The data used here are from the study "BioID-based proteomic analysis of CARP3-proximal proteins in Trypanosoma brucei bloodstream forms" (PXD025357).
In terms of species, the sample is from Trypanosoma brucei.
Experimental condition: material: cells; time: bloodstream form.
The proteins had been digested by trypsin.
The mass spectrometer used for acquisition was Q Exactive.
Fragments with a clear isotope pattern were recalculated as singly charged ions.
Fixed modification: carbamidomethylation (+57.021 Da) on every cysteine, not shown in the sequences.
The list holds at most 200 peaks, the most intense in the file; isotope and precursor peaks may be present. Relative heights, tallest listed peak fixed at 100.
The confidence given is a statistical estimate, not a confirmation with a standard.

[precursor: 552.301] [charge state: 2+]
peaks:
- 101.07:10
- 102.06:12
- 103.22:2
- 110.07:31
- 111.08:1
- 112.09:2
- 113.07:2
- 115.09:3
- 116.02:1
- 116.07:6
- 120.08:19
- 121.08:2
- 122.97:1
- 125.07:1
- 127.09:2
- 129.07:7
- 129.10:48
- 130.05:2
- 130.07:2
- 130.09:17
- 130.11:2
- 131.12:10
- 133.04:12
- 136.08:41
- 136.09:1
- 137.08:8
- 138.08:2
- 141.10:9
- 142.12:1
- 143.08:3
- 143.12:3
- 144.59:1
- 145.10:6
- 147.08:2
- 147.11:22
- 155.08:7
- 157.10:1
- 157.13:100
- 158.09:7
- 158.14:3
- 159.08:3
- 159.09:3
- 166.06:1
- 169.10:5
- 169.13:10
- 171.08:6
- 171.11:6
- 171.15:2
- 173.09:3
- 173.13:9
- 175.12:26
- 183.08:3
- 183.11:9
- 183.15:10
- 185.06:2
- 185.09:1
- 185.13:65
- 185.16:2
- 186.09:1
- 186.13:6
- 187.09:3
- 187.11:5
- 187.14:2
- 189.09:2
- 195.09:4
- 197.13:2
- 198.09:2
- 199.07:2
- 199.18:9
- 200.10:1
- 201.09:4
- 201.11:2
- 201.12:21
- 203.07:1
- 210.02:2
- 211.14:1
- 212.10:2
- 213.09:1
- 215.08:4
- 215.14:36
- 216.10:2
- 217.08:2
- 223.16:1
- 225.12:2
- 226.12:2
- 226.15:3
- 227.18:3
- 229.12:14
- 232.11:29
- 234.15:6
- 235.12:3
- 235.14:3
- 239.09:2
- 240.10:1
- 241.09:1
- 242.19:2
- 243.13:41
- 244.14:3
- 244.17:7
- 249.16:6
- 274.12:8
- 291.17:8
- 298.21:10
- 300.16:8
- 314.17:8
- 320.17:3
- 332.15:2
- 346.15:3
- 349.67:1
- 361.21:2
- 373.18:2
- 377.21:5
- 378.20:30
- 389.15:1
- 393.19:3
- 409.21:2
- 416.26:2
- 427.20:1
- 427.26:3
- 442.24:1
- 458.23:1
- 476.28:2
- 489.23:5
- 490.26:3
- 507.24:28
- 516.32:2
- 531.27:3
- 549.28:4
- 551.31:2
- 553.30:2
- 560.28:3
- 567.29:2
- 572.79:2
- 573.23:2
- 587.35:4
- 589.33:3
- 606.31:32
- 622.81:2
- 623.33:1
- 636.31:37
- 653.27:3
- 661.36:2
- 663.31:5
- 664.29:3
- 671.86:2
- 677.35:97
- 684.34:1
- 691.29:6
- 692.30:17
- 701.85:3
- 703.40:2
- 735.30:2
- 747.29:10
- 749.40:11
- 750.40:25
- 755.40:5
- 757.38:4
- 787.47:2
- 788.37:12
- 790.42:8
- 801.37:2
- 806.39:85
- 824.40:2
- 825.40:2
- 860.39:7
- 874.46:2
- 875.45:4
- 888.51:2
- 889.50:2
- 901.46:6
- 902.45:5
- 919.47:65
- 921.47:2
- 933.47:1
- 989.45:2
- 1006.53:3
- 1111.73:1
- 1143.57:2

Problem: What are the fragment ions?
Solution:
immonium E 102.06
y1-H2O 129.10
y1-NH3 130.09
internal AV-CO 143.12
y1 147.11
a2 157.13
a2 iso1 158.14
internal AV 171.11
internal EA-CO 173.09
internal EA-H2O 183.08
b2 185.13
b2 iso1 186.13
internal ES-CO 189.09
internal ES-H2O 199.07
internal LL-CO 199.18
internal EA 201.09
internal VE-CO 201.12
internal LE-CO 215.14
internal ES 217.08
internal LE-H2O 225.12
internal LL 227.18
internal VE 229.12
y2 234.15
internal LE 243.13
internal LE iso1 244.14
y3 291.17
b3 298.21
internal EAV 300.16
internal LEA 314.17
y4 378.20
b4 427.26
y5-H2O 489.23
y5 507.24
y6 606.31
y7 677.35
y8-H2O 788.37
y8 806.39
y9-H2O 901.46
y9-NH3 902.45
y9 919.47

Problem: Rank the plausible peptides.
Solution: ALLEAVESGSK
Match probability: 99%

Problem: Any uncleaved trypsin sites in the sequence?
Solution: No.

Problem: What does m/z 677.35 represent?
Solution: At m/z 677.35 the ion is y7, which denotes the last 7 residues (AVESGSK), charge 1+.

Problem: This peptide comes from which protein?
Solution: Proteasome subunit alpha type-7 (PSA4, Q9NDA2), residues 192 to 202.